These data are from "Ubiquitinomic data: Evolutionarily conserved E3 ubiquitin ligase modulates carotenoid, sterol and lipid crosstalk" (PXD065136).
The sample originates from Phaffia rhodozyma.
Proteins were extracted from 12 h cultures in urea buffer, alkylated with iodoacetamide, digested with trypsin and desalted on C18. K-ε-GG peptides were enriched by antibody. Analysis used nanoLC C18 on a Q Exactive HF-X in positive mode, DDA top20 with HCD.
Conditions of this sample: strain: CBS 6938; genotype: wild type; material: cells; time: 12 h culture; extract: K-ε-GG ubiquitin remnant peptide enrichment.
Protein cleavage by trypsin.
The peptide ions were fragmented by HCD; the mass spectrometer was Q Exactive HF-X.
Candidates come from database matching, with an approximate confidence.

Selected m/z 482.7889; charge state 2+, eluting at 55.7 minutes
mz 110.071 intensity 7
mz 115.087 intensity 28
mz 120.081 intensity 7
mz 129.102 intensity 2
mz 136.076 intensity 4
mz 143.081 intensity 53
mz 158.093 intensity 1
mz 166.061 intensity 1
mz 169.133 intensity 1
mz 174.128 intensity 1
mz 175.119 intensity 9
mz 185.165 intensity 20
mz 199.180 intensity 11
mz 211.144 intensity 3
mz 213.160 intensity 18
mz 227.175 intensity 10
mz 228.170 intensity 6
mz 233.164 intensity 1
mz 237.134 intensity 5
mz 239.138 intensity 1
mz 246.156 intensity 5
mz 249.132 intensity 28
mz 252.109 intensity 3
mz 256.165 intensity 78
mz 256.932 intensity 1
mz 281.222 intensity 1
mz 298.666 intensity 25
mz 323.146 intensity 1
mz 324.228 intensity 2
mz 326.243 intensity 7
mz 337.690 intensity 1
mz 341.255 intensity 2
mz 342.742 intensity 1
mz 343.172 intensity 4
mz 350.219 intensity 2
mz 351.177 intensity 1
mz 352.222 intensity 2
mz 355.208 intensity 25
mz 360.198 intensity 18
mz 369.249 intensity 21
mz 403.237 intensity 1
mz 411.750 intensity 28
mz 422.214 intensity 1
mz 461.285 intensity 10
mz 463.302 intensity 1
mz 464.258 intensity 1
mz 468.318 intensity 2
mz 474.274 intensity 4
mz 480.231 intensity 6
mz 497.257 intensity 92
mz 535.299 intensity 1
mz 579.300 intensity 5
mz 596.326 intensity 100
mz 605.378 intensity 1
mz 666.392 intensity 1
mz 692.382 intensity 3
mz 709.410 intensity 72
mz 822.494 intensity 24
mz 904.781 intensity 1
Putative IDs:
1. [+43.0058]-VLLVHNAR: 90%
Formula: C42H73N15O11
Monoisotopic mass: 963.5614 Da
Precursor error: +1.9 ppm
Intensity explained: 94%
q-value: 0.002
Labelled peaks: 110.071: Imm-H, 115.087: a1, 143.081: b1, 158.093: y1-NH3, 175.119: y1, 185.165: int. LV-CO, 199.180: int. LL-CO, 213.160: int. LV, 227.175: int. LL, 228.170: a2, 237.134: int. VH, 246.156: y2, 249.132: y4++, 252.109: int. HN, 256.165: b2, 298.666: y5++, 323.146: int. HNA, 326.243: int. LLV, 341.255: a3, 343.172: y3-NH3, 350.219: int. LVH, 351.177: int. VHN, 355.208: y6++, 360.198: y3, 369.249: b3, 403.237: y7-NH3++, 411.750: y7++, 422.214: int. VHNA, 463.302: int. LLVH, 464.258: int. LVHN, 468.318: b4, 474.274: p-NH3++, 480.231: y4-NH3, 497.257: y4, 579.300: y5-NH3, 596.326: y5, 605.378: b5, 692.382: y6-NH3, 709.410: y6, 822.494: y7